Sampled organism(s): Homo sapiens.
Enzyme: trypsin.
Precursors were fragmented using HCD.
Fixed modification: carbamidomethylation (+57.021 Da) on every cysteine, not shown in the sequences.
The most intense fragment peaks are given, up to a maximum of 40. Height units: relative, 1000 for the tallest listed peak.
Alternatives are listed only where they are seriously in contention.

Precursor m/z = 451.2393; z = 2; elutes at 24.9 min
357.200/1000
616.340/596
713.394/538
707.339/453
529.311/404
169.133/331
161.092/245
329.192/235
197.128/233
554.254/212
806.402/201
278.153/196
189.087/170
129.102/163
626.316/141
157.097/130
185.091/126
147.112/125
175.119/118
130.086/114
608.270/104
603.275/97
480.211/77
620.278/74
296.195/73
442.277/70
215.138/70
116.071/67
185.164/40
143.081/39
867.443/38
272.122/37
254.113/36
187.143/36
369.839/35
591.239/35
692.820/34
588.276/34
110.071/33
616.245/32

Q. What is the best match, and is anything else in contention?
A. TSPSSLPGR
Posterior probability: 0.99

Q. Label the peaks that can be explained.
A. 157.10: int. SP-CO, 161.09: a2, 175.12: y1, 185.09: int. SP, 189.09: b2, 254.11: int. SPS-H2O, 272.12: int. SPS, 329.19: y3, 357.20: y7++, 442.28: y4, 529.31: y5, 616.34: y6, 713.39: y7

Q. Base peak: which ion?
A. At m/z 357.200: y7++, corresponding to the last 7 residues (PSSLPGR), charge 2+.

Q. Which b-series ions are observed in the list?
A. b2.

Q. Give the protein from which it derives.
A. Transmembrane protein 201 (TMEM201, Q5SNT2), residues 440 to 448.

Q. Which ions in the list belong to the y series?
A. y1, y3, y4, y5, y6 and y7.